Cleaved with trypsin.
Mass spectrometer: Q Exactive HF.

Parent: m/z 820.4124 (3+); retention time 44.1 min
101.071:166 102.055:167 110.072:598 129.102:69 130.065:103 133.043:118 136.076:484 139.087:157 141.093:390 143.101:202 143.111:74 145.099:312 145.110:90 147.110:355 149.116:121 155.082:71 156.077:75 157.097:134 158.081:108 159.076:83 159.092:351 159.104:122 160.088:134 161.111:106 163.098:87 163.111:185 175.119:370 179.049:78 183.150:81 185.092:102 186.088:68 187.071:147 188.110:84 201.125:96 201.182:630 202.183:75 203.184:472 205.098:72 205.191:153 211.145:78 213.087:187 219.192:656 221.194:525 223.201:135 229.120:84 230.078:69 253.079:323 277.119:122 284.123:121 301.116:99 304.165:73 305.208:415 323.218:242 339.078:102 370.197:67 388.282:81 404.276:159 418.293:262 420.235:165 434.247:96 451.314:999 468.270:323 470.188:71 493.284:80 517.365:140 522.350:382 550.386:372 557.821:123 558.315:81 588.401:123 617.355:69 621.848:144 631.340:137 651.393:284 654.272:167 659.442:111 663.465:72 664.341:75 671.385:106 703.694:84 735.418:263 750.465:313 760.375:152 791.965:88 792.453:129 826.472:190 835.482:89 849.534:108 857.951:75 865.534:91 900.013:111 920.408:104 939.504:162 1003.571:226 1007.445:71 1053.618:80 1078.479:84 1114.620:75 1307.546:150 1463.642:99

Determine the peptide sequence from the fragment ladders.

Precursor m/z 820.4124 at 3+ works out to 2458.215 Da neutral mass.

y series | from C-terminus | start H2O + H+ (19.018):
y1 451.314: +432.296 = K(+304.21)
y2 522.350: +71.036 = A
y3 651.393: +129.043 = E
y4 750.465: +99.072 = V
y5 849.534: +99.069 = V
y7 1053.618: +204.084 = a mass that would fit F + G
From the final y ion to the full peptide (MH+): 1405.60 = a gap that this step does not resolve

Reading the b ions from the N-terminus, with a proton (1.007) as the start:
b1 468.270: +467.263 = Y with the terminal +304.21
b2 631.340: +163.070 = Y
b3 760.375: +129.035 = E
b4 920.408: +160.033 = C(+57.02)
b5 1007.445: +87.037 = S
b6 1078.479: +71.034 = A
b8 1307.546: +229.067 = a mass that would fit D + N
b ion 1463.642: +156.096 = a mass that would fit R, or G + V

Between the cleavages of b 1307.546 and y 1053.618, by the precursor mass: 99.07 = V
Between the cleavages of b 1463.642 and y 1053.618, by the precursor mass: 57.03 = G
Between the cleavages of b 1463.642 and y 849.534, by the precursor mass: 147.05 = F

Partial sequence: [+304.2054]-YYEC[+57.0215]SA[229.067 Da]VGFVVEAK[+304.2054].

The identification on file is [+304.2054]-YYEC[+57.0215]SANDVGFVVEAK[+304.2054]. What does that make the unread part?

ND accounts for the 229.067 gap (calc. 229.070).
The whole peptide comes to 2458.230 Da, against 2458.215 measured.

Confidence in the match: firm, 99%
Peak assignments: imm E = 102.055 | imm C(cam) = 133.043 | imm Y = 136.076 | VGF internal = 304.165 | y1 = 451.314 | b1 = 468.270 | y2 = 522.350 | b2 = 631.340 | y3 = 651.393 | y4 = 750.465 | b3 = 760.375 | y5 = 849.534 | b4 = 920.408 | b5 = 1007.445 | y7 = 1053.618 | b6 = 1078.479 | b8 = 1307.546 | b10 = 1463.642